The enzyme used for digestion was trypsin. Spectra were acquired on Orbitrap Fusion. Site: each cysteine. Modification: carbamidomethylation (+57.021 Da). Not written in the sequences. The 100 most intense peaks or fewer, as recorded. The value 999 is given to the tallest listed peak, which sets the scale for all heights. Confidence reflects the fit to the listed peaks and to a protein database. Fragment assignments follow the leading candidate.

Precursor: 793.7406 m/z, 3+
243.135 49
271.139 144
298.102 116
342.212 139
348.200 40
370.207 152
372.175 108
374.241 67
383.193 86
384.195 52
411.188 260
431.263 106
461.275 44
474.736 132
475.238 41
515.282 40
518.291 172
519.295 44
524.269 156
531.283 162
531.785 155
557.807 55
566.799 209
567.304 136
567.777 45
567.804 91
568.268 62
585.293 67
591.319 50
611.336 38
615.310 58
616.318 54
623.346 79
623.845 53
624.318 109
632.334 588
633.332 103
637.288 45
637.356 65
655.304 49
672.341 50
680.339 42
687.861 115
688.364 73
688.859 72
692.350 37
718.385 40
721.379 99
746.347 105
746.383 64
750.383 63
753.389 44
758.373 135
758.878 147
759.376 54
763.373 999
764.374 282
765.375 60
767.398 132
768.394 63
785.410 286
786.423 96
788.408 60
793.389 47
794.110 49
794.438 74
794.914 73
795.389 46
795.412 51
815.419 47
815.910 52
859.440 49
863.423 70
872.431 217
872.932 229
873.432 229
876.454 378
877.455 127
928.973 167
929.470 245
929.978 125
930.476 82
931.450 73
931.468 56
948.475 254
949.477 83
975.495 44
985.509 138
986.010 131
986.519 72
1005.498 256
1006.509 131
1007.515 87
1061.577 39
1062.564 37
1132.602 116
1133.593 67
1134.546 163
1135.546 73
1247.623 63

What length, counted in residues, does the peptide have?
Residue count: 23.

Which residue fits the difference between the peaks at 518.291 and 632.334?
The gap amounts to 114.043; the matching residue is asparagine (N) at residue mass 114.043.

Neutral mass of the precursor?
In daltons, 2378.200, from (m/z − 1.00728) × 3.

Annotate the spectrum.
ion	m/z
y3	374.24
y4	431.26
y5	518.29
y6	632.33
y7	763.37
y8	876.45
y9	1005.50
y10	1134.55
y10++	567.78
y11	1247.62
y11++	624.32
b3	271.14
b4	370.21
b7	585.29
b8	672.34
b9	785.41
b10	948.48
b11	1061.58
b12	1132.60
y6-NH3	615.31
y7-NH3	746.35
y8-NH3	859.44
b7-NH3	568.27
b8-NH3	655.30
b9-H2O	767.40
b10-NH3	931.45
a4	342.21
internal LE	243.14
internal LEE	372.18
internal IYLA	461.28
y5 isotope	519.30
y6 isotope	633.33
y7 isotope	764.37
y7 2nd isotope	765.38
b9-H2O isotope	768.39
y8 isotope	877.46
b10 isotope	949.48
y9 isotope	1006.51
y9 2nd isotope	1007.52
y10 isotope	1135.55

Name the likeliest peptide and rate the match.
VGNVGSASIYLALEELMNSGNLK (99%)